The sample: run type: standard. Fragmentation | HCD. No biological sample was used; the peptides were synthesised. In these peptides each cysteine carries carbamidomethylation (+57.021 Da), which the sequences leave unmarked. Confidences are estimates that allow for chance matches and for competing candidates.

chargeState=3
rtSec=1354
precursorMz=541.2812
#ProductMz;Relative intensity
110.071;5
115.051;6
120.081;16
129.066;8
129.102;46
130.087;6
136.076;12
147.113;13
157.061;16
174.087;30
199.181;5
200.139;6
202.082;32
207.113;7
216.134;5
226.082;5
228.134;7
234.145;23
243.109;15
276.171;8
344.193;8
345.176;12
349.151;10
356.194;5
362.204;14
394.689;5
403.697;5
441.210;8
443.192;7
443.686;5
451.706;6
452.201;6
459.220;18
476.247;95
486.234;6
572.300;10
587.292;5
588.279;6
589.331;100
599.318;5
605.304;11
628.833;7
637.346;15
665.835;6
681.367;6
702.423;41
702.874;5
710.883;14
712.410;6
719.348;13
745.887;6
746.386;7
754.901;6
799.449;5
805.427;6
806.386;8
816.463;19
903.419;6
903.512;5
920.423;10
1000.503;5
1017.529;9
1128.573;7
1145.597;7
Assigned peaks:
147.11,y1 +K
234.15,y2 +S
362.20,y3 +Q
476.25,y4 +N
589.33,y5 +L
816.46,y7 +NL
1017.53,y9 +NS
1145.60,y10 +Q
637.35,y11 2+ +K
710.88,y12 2+ +F
202.08,b2 +NS
349.15,b3 +F
605.30,b5 +KQ
719.35,b6 +N
806.39,b7 +S
403.70,b7 2+
920.42,b8 +N
129.10,y1-H2O
130.09,y1-NH3
216.13,y2-H2O
344.19,y3-H2O
345.18,y3-NH3
459.22,y4-NH3
572.30,y5-NH3
1000.50,y9-NH3
628.83,y11-NH3 2+
745.89,y13-NH3 2+
587.29,b5-H2O
588.28,b5-NH3
394.69,b7-H2O 2+
451.71,b8-H2O 2+
452.20,b8-NH3 2+
1128.57,b10-H2O
174.09,a2
200.14,NL-CO internal
228.13,NL internal
243.11,QN internal
276.17,FK internal
356.19,LNQ internal
120.08,imm(F)
746.39,y13-NH3 2+ 13C
Best hit: NSFKQNSNLLNQSK [firm]
Mods: none | Calculated monoisotopic mass: 1620.8220 Da | Neutral mass: 1620.822 Da | Stretches of unproven order: N1-S2